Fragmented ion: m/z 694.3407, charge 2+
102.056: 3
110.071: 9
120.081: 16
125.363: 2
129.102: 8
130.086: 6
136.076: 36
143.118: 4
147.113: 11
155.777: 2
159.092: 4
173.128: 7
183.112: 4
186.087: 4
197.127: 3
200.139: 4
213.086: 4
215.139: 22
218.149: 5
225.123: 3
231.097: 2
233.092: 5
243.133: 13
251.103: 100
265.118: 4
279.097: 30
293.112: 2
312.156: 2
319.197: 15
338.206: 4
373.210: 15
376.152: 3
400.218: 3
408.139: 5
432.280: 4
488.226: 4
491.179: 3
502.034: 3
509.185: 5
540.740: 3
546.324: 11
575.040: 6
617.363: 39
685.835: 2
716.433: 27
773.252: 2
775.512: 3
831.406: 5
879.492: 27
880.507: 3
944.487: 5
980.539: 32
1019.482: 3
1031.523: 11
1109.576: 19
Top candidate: N(deam)YETYVANITAK [0.98]
Mods: deamidation on N1; Molecular formula: C62H94N14O22; Precursor error: +0.1 ppm; Explained intensity: 75%; Bond coverage: 10 of 11; Protein: Tetratricopeptide repeat-containing protein (SAMN05444388_1117, A0A1M5T6F1); Protein positions: 487-498; Taxon: Flavobacterium johnsoniae; Observed mass: 1386.667 Da; Stretches of unproven order: N1-Y2
Fragment matches: a2 (251.103) | y6 (617.363) | Y immonium (136.076) | y9 (980.539) | b2 (279.097) | y8 (879.492) | y7 (716.433) | int(IT) (215.139) | y10 (1109.576) | y3 (319.197) | y1 (147.113) | y5 (546.324) | y1-H2O (129.102) | y1-NH3 (130.086) | b3 (408.139) | y2 (218.149) | b4 (509.185) | int(AN) (186.087) | y4 (432.280) | int(ET-H2O) (213.086) | y2-H2O (200.139) | int(TY) (265.118) | E immonium (102.056) | int(IT-H2O) (197.127) | b4-H2O (491.179) | int(ANIT) (400.218) | int(ET) (231.097) | int(YE) (293.112)

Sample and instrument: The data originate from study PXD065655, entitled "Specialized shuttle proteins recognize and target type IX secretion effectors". Sample from Flavobacterium johnsoniae. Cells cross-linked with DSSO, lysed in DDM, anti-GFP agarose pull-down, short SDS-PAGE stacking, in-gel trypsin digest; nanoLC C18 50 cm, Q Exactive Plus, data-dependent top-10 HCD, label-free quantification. The sample: strain: CJ1827 (streptomycin-resistant derivative of ATCC 17061); material: cell lysate; medium: Casitone Yeast Extract (CYE); extract: anti-GFP co-immunoprecipitation after DSSO cross-linking. Protein cleavage by trypsin. Note that the instrument was Q Exactive Plus. These are deconvoluted peaks, so an ion of higher charge, the precursor included, can appear at its 1+ m/z.